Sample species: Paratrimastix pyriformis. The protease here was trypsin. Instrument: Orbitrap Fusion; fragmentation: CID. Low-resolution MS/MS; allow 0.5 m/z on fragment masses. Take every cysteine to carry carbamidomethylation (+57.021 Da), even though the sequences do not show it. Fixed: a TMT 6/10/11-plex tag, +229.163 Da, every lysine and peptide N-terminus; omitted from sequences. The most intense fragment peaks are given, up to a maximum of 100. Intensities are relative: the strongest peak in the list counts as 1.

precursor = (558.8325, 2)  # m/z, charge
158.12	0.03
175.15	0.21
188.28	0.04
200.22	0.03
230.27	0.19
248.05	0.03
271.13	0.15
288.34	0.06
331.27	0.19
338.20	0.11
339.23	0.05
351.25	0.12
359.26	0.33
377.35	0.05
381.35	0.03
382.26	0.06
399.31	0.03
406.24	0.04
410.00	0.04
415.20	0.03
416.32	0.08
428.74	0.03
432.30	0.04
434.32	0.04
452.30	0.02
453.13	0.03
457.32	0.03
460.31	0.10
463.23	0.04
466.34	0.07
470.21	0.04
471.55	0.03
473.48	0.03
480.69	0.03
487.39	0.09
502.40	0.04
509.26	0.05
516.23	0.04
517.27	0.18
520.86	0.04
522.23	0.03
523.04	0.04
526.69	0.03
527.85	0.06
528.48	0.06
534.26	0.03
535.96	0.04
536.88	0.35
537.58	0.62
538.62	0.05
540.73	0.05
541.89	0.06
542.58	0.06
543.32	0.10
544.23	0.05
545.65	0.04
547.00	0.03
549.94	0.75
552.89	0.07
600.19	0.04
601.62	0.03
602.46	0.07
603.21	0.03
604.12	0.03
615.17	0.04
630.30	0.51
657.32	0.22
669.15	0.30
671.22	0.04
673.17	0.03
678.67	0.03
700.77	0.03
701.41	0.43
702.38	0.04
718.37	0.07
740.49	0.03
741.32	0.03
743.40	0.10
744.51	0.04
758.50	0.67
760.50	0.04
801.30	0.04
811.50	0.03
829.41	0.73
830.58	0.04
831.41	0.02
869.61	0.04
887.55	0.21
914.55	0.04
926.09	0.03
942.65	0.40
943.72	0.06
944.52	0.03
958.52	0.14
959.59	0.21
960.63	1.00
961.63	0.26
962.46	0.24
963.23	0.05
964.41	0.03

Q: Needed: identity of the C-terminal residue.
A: The residue is arginine (R).

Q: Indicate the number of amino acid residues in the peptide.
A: A total of 8 residues.

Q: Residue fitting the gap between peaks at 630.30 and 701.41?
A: The spacing comes out at 71.11. That corresponds to alanine (A), residue mass 71.04.

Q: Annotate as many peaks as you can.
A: 175.15 = y1 +R, 288.34 = y2 +L, 416.32 = y3 +Q, 487.39 = y4 +A, 657.32 = y6 +GL, 758.50 = y7 +T, 359.26 = b1 +E, 460.31 = b2 +T, 517.27 = b3 +G, 630.30 = b4 +L, 701.41 = b5 +A, 829.41 = b6 +Q, 942.65 = b7 +L, 158.12 = y1-NH3, 271.13 = y2-NH3, 740.49 = y7-H2O, 811.50 = b6-H2O, 331.27 = a1, 432.30 = a2, 549.94 = precursor-H2O^2+, 702.38 = b5 iso1, 830.58 = b6 iso1, 943.72 = b7 iso1

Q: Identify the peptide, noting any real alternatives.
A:
#1 ETGLAQLR (99%)